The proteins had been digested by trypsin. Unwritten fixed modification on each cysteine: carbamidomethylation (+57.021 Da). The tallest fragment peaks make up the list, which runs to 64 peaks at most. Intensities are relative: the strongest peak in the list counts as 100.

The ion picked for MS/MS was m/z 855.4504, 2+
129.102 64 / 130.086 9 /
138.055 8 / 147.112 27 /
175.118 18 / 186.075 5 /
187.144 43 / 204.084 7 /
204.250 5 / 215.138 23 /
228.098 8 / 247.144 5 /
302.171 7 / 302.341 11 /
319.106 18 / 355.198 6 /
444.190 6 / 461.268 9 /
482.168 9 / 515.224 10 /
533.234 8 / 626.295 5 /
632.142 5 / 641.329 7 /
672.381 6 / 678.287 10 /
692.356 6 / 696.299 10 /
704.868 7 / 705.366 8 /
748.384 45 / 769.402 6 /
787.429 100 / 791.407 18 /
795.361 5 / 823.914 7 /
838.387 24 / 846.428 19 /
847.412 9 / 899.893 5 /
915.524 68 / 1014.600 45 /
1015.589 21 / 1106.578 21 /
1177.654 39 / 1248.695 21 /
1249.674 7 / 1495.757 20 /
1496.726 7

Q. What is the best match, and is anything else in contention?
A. TLSCAYVKPTQSGGIK, probability 99%

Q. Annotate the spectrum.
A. 129.102 (y1-H2O) | 130.086 (y1-NH3) | 147.112 (y1) | 187.144 (a2) | 215.138 (b2) | 302.171 (b3) | 319.106 (int. SCA) | 444.190 (b4-H2O) | 461.268 (y5) | 482.168 (int. SCAY) | 515.224 (b5-H2O) | 533.234 (b5) | 678.287 (b6-H2O) | 696.299 (b6) | 704.868 (y13++) | 705.366 (y13++ isotope) | 748.384 (y14++) | 787.429 (y8) | 795.361 (b7) | 915.524 (y9) | 1014.600 (y10) | 1177.654 (y11) | 1248.695 (y12) | 1495.757 (y14)